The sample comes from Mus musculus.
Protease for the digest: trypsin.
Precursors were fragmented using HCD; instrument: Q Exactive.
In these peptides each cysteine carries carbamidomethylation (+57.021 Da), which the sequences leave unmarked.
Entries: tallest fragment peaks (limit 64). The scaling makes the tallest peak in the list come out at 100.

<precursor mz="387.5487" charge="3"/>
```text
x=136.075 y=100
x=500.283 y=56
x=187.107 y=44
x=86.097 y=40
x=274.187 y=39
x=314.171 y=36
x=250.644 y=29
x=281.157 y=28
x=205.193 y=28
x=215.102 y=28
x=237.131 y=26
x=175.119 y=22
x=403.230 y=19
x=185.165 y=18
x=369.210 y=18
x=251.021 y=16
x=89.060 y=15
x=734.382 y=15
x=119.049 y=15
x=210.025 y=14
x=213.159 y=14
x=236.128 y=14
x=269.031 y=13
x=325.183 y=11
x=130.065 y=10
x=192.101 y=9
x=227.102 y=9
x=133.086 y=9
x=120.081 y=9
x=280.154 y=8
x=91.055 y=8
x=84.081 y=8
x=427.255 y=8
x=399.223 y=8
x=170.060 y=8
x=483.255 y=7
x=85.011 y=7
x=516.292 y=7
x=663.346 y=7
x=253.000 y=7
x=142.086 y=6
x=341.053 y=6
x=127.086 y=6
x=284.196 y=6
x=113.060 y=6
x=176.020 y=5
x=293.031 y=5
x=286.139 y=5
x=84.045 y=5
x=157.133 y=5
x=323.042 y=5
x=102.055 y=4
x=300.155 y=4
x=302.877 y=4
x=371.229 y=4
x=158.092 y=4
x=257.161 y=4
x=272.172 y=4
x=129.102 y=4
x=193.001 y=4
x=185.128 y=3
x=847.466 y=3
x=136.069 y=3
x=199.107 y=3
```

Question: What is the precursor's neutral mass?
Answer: It is 1159.624 Da, since (m/z − 1.00728) × 3 gives that value.

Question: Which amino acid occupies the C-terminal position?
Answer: Arginine, R.

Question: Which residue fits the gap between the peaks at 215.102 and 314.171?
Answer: They sit 99.069 apart, and that matches valine (V) (residue mass 99.068).

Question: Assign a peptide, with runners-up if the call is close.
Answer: DVVLAYPEVR
Probability correct: 99%
Other possibilities: none in contention

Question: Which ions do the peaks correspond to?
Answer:
175.12: y1+
274.19: y2+
403.23: y3+
500.28: y4+
250.64: y4++
663.35: y5+
734.38: y6+
847.47: y7+
215.10: b2+
314.17: b3+
427.26: b4+
158.09: y1-NH3+
257.16: y2-NH3+
483.26: y4-NH3+
187.11: a2+
157.13: int. LA-CO
185.13: int. LA
185.17: int. VL-CO
199.11: int. PE-CO
213.16: int. VL
227.10: int. PE
284.20: int. VLA
84.05: immonium E-H2O
86.10: immonium L/I
102.06: immonium E
136.08: immonium Y

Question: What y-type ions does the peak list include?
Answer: y1, y2, y3, y4, y5, y6 and y7.

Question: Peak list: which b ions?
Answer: b2, b3 and b4.

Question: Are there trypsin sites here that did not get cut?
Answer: The peptide contains none.

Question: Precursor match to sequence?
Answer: The calculated m/z comes out at 387.5485, for an error of +0.5 ppm.